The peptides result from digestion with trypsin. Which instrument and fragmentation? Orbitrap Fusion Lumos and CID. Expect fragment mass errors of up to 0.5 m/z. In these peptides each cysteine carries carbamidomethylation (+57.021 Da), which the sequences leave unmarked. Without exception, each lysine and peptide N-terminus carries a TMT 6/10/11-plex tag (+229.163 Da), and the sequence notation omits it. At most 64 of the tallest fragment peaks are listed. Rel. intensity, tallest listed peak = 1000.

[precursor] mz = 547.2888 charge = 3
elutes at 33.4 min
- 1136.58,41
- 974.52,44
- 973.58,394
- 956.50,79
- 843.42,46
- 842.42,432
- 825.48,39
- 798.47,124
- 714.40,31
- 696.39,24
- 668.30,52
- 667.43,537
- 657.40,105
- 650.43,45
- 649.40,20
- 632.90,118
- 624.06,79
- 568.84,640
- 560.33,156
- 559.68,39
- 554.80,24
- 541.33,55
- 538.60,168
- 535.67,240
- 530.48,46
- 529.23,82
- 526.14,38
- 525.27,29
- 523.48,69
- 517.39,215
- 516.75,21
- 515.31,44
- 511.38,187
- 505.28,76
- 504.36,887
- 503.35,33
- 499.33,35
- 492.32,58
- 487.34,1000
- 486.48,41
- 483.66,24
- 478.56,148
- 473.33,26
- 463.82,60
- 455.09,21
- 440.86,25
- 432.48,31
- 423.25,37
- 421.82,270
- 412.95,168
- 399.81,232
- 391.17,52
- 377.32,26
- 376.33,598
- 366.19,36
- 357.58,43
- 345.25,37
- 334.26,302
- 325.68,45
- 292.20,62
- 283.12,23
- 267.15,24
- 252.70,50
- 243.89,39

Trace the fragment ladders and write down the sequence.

The precursor is at m/z 547.2888, its charge is 3+, and its neutral mass is 1638.845 Da.

Series: y; read from: C-terminus; start: water plus a proton (19.018):
y1 376.33: +357.31 = K(+229.16)
y2 504.36: +128.03 = Q
y3 667.43: +163.07 = Y
y4 798.47: +131.04 = M
Remaining mass between the last y ion and MH+: 841.38 = unidentified residues

Beginning at a proton (1.007), read the b ions from the N-terminus:
b1 345.25: +344.24 = D with the terminal +229.16
b? 657.40: +312.15 = a gap consistent with R + R
b? 714.40: +57.00 = G
b? 842.42: +128.02 = Q
b? 973.58: +131.16 = M
b? 1136.58: +163.00 = Y
Interval from the last b ion to the full peptide (MH+ less H2O): 485.26 = a gap that may be K(+229.16) + Q (this step gives no order)

What the steps support is D<312.15>GQMYQK; they leave the rest open.

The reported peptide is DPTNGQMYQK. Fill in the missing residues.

312.15 = PTN (calculated 312.143)
Peptide mass: 1638.844 Da (calculated).

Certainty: firm, 99%
Matched peaks: 252.70 y2(2+); 334.26 y3(2+); 345.25 b1; 376.33 y1; 377.32 y1 M+1; 399.81 y4(2+); 412.95 b6-18(2+); 421.82 b6(2+); 463.82 y5(2+); 478.56 b7-18(2+); 487.34 b7(2+); 492.32 y6(2+); 504.36 y2; 505.28 y2 M+1; 515.31 a3; 525.27 b3-18; 568.84 b8(2+); 632.90 b9(2+); 649.40 y3-18; 650.43 y3-17; 657.40 b4; 667.43 y3; 668.30 y3 M+1; 696.39 b5-18; 714.40 b5; 798.47 y4; 842.42 b6; 843.42 b6 M+1; 956.50 b7-17; 973.58 b7; 974.52 b7 M+1; 1136.58 b8